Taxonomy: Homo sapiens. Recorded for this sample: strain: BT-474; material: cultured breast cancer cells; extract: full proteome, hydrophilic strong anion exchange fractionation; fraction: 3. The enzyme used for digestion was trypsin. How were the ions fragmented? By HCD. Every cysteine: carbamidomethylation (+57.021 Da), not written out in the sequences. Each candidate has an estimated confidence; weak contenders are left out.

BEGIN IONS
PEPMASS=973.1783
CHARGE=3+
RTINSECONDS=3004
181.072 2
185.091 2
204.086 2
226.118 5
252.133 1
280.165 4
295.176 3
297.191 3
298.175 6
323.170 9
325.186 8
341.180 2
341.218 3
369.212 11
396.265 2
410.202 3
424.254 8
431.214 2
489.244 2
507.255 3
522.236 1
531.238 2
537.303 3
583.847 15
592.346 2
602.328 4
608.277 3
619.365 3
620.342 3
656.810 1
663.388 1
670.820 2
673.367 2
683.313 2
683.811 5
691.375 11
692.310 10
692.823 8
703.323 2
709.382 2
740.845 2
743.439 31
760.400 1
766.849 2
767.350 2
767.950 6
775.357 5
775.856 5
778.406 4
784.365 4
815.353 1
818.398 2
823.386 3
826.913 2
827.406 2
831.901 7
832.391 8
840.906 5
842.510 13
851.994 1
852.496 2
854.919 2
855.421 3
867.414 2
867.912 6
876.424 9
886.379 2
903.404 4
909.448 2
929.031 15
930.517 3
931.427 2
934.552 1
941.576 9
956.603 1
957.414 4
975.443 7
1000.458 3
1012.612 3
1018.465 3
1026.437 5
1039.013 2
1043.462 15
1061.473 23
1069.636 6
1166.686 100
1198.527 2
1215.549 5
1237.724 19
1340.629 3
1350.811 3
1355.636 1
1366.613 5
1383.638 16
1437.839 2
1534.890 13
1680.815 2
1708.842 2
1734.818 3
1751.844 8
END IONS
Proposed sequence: [+43.0058]-HLHSGQEAASPGPAPSLAPGAVVPTSVIAR (almost certain)
PTMs: carbamylation on the N-terminus; Chemical formula: C127H205N39O40; Precursor mass error: -2.6 ppm; Share of listed intensity explained: 79%; Bonds covered: 17 of 29; Protein's organism: Homo sapiens; Order not fixed by the main ion series: L2-H3, S4-Q6, E7-A8, A9-S10, P11-G12, P24-R30
Peak assignments: 181.072: b1; 185.091: internal SP; 226.118: internal GPA; 252.133: internal PGP; 280.165: internal PSL-H2O; 298.175: internal PSL; 323.170: internal PGPA; 325.186: internal PGAV; 369.212: internal APSL; 424.254: internal PGAVV; 431.214: b3; 507.255: internal PGPAPS; 522.236: b10-H2O(2+); 531.238: b10(2+); 537.303: internal PAPSLA; 583.847: y12(2+); 608.277: b12(2+); 619.365: y13(2+); 656.810: b13(2+); 683.313: b14-H2O(2+); 683.811: b14-NH3(2+); 703.323: b6; 740.845: b15(2+); 743.439: y7; 767.950: y16(2+); 775.357: b16-H2O(2+); 775.856: b16-NH3(2+); 784.365: b16(2+); 831.901: b17-H2O(2+); 832.391: b17-NH3(2+); 840.906: b17(2+); 842.510: y8; 851.994: y18(2+); 852.496: y18(2+) 13C; 867.414: b18-H2O(2+); 867.912: b18-NH3(2+); 876.424: b18(2+); 886.379: b8-NH3; 903.404: b8; 929.031: y20(2+); 941.576: y9; 957.414: b9-NH3; 1012.612: y10; 1043.462: b10-H2O; 1061.473: b10; 1069.636: y11; 1166.686: y12; 1198.527: b12-NH3; 1215.549: b12; 1237.724: y13; 1350.811: y14; 1355.636: a14; 1366.613: b14-NH3; 1383.638: b14; 1437.839: y15; 1534.890: y16; 1680.815: b17; 1734.818: b18-NH3; 1751.844: b18